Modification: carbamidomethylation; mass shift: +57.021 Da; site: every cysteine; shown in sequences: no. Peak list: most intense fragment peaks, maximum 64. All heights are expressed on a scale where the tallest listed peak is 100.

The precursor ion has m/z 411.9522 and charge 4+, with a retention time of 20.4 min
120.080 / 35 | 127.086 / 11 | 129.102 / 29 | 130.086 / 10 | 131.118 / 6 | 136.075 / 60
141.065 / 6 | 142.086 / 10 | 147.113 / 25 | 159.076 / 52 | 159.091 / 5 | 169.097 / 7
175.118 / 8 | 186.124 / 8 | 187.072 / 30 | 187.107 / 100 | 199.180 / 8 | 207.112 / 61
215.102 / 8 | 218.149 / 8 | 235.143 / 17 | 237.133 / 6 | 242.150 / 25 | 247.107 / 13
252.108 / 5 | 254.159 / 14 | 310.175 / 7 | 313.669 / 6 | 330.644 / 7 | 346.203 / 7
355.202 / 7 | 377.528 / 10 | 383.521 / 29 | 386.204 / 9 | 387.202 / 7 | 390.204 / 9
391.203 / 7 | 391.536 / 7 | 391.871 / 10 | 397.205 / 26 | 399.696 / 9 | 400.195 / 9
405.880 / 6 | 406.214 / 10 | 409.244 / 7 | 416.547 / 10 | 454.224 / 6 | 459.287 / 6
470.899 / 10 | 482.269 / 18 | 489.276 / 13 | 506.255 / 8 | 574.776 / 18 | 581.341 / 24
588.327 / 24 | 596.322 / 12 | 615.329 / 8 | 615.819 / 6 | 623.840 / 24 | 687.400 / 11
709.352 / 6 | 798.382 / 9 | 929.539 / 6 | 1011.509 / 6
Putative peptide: SFYVHNVN(deam)GHVQSR
Confidence in the match: fairly high
Not ruled out: none found
Formula: C72H105N23O22 | Calculated monoisotopic mass: 1643.7805 Da | Precursor mass error: -0.5 ppm | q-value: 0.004 | Species: Caenorhabditis elegans | Order not fixed by the main ion series: S1-F2, N6-V7, N8-G9, Q12-S13
Peak identities: 207.11 = a2, 136.08 = imm(Y), 120.08 = imm(F), 383.52 = y10(3+), 574.78 = y10(2+), 489.28 = y4, 416.55 = y11(3+), 470.90 = y12(3+), 798.38 = y7, 400.20 = int(YVH), 399.70 = y7(2+), 390.20 = y3, 506.26 = y9(2+), 175.12 = y1, 313.67 = y5(2+), 1011.51 = y9

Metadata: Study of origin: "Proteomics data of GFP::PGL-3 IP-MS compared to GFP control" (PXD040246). Source organism: Caenorhabditis elegans. Cleaved with trypsin. Acquisition: HCD on Orbitrap Exploris 480.